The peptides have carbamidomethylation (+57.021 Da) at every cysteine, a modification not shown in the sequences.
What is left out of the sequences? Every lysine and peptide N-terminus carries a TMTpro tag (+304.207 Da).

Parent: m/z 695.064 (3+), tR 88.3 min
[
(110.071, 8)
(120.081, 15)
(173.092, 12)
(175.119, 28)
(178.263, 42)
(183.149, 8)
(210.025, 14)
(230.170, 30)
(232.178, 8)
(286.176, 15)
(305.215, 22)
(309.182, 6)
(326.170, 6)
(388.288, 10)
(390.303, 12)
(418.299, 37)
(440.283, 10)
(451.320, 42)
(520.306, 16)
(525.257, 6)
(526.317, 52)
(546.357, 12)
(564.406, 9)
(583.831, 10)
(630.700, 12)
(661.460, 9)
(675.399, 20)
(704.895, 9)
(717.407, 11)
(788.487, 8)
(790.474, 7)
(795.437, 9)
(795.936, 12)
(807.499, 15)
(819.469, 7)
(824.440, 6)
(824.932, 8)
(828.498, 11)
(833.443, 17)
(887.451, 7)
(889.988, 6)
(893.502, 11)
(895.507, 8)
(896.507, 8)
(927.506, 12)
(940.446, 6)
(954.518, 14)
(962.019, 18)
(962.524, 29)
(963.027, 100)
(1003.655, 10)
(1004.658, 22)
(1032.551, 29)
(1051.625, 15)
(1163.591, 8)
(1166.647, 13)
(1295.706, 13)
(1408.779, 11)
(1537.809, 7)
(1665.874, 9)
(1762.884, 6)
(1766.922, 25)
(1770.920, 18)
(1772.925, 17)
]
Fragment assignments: 175.12: y1 +R | 807.50: y4 +AKE | 1051.63: y6 +ML | 526.32: y6++ | 1166.65: y7 +D | 583.83: y7++ | 1295.71: y8 +E | 1408.78: y9 +L | 704.90: y9++ | 1537.81: y10 +E | 1665.87: y11 +Q | 833.44: y11++ | 418.30: b1 +I | 546.36: b2 +Q | 675.40: b3 +E | 788.49: b4 +L | 1032.55: b6 +ED | 1163.59: b7 +M | 790.47: y4-NH3 | 824.44: y11-H2O++ | 824.93: y11-NH3++ | 390.30: a1 | 305.22: whole tag
Proposed peptides:
#1 IQELEDMLAKER (almost certain)
Modified residues: only the fixed ones
Molecular formula: C78[13C]14H157N19[15N]4O28S
Theoretical neutral mass: 2082.1640 Da
Bonds covered: 9 of 11
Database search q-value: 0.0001
Species: Mus musculus
Measured neutral mass: 2082.170 Da

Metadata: This one is from Mus musculus. The sample: material: heart. The digesting enzyme was trypsin. For these measurements the instrument was Orbitrap Fusion Lumos and fragmentation was done by HCD.